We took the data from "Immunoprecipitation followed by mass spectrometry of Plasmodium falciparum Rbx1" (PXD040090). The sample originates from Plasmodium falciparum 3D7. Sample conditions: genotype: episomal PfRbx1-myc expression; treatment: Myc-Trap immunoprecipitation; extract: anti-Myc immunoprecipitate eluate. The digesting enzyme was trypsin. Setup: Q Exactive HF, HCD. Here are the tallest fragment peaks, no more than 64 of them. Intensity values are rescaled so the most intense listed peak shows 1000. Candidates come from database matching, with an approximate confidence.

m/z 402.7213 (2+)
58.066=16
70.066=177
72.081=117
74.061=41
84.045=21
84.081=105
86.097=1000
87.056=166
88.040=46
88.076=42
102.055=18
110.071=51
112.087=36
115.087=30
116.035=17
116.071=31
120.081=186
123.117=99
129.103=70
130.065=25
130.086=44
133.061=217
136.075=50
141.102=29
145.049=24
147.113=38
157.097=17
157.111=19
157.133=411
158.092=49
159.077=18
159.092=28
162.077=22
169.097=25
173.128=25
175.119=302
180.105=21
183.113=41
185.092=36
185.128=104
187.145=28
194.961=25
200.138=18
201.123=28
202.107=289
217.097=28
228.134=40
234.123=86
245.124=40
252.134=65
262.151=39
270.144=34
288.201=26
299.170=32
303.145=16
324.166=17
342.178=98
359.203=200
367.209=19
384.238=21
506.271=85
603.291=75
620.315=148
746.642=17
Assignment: ALNFPSR - very high, 99%
Modified residues: none
Calculated monoisotopic mass: 803.4290 Da
Precursor mass error: -1.2 ppm
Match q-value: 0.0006
From protein: Coatomer subunit beta, putative (PF3D7_1429800, Q8ILG6)
Protein's organism: Plasmodium falciparum
Precursor neutral mass: 803.428 Da
What each peak is: 70.066 is imm(P), 86.097 is imm(L/I), 87.056 is imm(N), 112.087 is imm(R-NH3), 120.081 is imm(F), 157.097 is internal-PS-CO, 157.133 is a2, 158.092 is y1-NH3, 175.119 is y1, 185.092 is internal-PS, 185.128 is b2, 200.138 is internal-LN-CO, 228.134 is internal-LN, 245.124 is y2-NH3, 262.151 is y2, 299.170 is b3, 342.178 is y3-NH3, 359.203 is y3, 506.271 is y4, 603.291 is y5-NH3, 620.315 is y5